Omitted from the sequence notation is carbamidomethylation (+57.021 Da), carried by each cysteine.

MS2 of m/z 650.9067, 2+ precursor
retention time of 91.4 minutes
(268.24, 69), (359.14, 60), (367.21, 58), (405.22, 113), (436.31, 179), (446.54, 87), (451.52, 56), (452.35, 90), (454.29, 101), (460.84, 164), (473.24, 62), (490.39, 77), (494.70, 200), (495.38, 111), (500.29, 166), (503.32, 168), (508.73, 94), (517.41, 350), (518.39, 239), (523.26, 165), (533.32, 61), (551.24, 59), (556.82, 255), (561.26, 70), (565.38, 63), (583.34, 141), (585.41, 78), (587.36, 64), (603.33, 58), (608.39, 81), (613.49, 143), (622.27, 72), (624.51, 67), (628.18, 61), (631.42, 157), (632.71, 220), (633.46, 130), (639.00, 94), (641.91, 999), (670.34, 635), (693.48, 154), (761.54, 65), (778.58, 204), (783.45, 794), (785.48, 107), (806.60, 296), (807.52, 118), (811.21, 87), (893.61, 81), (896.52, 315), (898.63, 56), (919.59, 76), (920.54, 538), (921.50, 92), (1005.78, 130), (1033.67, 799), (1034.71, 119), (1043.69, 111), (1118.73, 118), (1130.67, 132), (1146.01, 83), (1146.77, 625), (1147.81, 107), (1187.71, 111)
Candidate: GAIR[Label:13C(6)15N(4)]DGLINLIK[Label:13C(6)15N(2)]
Confidence: 0.50
Not ruled out: GAIR[Label:13C(6)15N(4)]DGLINIIK[Label:13C(6)15N(2)] - 0.50
The sequence fits with Ile and with Leu.
Measured neutral mass: 1299.799 Da
Ions assigned for the first candidate: y2 268.24 | b9++ 460.84 | y4 495.38 | b10++ 517.41 | b5 523.26 | y5 608.39 | precursor-H2O++ 641.91 | b7 693.48 | y7-NH3 761.54 | y7 778.58 | b8 806.60 | b8 iso1 807.52 | y8 893.61 | b9 920.54 | b9 iso1 921.50 | b10 1033.67 | b10 iso1 1034.71 | a11 1118.73 | b11 1146.77 | b11 iso1 1147.81

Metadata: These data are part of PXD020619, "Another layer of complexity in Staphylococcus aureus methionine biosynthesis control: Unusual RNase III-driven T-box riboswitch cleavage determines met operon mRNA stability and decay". The sample originates from Staphylococcus aureus subsp. aureus str. Newman. enzyme=trypsin. For these spectra the fragmentation method was CID. Fragment tolerance: 0.5 m/z.